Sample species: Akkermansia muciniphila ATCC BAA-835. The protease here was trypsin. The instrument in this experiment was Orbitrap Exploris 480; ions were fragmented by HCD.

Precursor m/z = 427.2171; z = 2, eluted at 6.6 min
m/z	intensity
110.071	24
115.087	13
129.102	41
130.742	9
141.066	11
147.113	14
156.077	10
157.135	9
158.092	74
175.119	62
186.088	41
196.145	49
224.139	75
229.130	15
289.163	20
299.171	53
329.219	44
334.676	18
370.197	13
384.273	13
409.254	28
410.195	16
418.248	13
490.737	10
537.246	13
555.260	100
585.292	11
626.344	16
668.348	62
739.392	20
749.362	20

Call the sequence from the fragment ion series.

The precursor is at m/z 427.2171, its charge is 2+, and its neutral mass is 852.420 Da.

y ions: C-terminus first, starting mass water plus a proton (19.018):
y1 175.119: +156.101 = R
y2 289.163: +114.044 = N
y4 555.260: +266.097 = possibly E + H (order not shown)
y5 668.348: +113.088 = L/I
y6 739.392: +71.044 = A
Gap from the last y ion to MH+: 114.03 = N

b ladder from the N-terminus, baseline proton = 1.007:
b2 186.088: +185.081 = possibly A + N, or G + Q (order not shown)
b3 299.171: +113.083 = L/I

So far the sequence reads NAL<gap 266.097>NR, with masses in place of the unread parts. Mass does not tell L from I, so L stands for either.

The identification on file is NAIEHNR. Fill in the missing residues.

266.097: EH, 266.102 by calculation
Calculated mass 852.420 Da; observed 852.420 Da.

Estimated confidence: 99%
Ions assigned:
110.07 imm(H)
158.09 a2
175.12 y1
186.09 b2
289.16 y2
299.17 b3
334.68 y5^2
370.20 y6^2
537.25 y4-H2O
555.26 y4
668.35 y5
739.39 y6